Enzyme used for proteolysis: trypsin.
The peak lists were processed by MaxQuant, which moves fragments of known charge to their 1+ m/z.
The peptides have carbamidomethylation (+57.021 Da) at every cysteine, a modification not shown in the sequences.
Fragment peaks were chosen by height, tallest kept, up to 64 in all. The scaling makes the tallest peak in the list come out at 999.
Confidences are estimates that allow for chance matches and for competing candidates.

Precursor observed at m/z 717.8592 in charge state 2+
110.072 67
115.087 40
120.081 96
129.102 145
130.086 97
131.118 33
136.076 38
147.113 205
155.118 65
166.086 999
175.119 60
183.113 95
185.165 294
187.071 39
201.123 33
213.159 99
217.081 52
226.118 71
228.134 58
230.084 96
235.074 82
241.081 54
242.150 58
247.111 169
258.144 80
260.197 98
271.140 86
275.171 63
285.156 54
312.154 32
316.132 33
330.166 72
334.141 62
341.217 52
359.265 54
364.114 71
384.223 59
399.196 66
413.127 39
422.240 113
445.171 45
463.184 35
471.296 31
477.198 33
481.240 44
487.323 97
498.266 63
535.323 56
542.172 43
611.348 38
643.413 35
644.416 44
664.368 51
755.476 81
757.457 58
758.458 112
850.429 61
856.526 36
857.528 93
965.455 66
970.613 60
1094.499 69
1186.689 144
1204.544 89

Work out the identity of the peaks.
y1 +K 147.113; y2 +Q 275.171; y3 +F 422.240; y4 +L 535.323; y5 +E 664.368; y7 +GE 850.429; y8 +D 965.455; y9 +E 1094.499; b2 +VL 213.159; b3 +Q 341.217; y1-18 129.102; y1-17 130.086; y2-17 258.144; y10-18 1204.544; a2 185.165; immonium F 120.081

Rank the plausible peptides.
VLQEDGEELFQK
Certainty: confident, 99%

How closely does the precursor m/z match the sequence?
The calculated m/z is 717.8592, so the error is 0.0 ppm.

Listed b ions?
b2 and b3.

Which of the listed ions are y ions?
y1, y2, y3, y4, y5, y7, y8 and y9.

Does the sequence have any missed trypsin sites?
No site was missed.